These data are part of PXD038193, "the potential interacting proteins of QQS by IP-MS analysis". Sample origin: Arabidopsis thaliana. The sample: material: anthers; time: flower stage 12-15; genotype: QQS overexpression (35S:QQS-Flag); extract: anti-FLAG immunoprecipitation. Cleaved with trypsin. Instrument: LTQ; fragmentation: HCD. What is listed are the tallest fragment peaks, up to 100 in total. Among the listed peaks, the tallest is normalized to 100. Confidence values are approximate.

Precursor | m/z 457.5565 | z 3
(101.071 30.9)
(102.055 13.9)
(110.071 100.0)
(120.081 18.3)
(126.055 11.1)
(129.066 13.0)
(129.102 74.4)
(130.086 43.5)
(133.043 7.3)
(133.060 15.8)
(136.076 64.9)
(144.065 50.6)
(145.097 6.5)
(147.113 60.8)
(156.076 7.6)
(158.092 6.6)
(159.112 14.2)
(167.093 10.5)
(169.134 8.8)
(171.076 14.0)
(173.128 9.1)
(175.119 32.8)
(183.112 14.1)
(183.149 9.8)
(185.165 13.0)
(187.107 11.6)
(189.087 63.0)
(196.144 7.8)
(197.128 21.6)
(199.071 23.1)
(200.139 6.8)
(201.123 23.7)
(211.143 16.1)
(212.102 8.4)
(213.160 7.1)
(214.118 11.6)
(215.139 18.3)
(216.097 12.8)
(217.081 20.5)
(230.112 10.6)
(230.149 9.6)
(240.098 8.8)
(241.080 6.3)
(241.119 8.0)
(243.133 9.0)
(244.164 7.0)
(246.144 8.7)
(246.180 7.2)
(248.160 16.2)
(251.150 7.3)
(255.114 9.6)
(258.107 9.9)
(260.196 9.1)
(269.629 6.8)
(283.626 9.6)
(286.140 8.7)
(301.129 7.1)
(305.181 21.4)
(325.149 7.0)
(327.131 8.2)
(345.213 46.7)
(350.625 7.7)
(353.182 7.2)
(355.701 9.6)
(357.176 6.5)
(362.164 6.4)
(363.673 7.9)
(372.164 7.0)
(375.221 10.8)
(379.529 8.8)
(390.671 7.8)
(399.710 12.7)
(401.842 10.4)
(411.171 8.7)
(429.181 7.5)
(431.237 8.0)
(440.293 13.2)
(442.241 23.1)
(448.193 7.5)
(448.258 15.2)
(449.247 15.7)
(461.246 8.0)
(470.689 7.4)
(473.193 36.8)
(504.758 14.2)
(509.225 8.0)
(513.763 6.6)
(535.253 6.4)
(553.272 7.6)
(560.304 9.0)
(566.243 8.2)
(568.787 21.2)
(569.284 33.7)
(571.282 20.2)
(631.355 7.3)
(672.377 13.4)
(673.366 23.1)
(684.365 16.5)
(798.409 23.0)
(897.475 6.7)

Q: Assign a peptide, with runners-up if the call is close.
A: DTQEVNLEHGTK 99%

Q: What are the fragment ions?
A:
101.071 immonium Q
102.055 immonium E
110.071 immonium H
129.102 y1-H2O
130.086 y1-NH3
147.113 y1
189.087 a2
199.071 b2-H2O
217.081 b2
230.149 y2-H2O
248.160 y2
305.181 y3
327.131 b3-H2O
357.176 internal QEV
399.710 y7 2+
442.241 y4
504.758 y9-H2O 2+
513.763 y9 2+
553.272 y5-H2O
568.787 y10-H2O 2+
569.284 y10-NH3 2+
571.282 y5
684.365 y6
798.409 y7
897.475 y8

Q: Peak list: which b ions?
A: b2.

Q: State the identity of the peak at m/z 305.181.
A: m/z 305.181 = y3; the last 3 residues (GTK), charge 1+.

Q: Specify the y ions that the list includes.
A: y1, y2, y3, y4, y5, y6, y7, y8 and y9.

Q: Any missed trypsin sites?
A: No missed sites.